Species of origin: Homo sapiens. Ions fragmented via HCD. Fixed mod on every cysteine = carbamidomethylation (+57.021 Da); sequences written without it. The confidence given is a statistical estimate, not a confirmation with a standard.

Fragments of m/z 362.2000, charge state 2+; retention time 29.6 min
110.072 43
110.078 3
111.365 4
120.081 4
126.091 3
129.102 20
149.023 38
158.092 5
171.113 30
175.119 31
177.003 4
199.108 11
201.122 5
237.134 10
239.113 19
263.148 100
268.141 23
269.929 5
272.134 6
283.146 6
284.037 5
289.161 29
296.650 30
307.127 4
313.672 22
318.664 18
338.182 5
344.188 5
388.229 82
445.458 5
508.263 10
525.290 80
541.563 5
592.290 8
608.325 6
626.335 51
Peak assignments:
175.119  y1
289.161  y2
388.229  y3
525.290  y4
263.148  y4(2+)
626.335  y5
313.672  y5(2+)
199.108  b2
158.092  y1-NH3
272.134  y2-NH3
508.263  y4-NH3
608.325  y5-H2O
171.113  a2
237.134  internal HV
239.113  internal TH
338.182  internal THV
110.072  imm. H
Assignment: PTHVNR, 99%
Mods: none
Molecular formula: C30H50N12O9
Calculated mass: 722.3824 Da
Precursor error: +4.2 ppm
Bonds covered: 5 of 5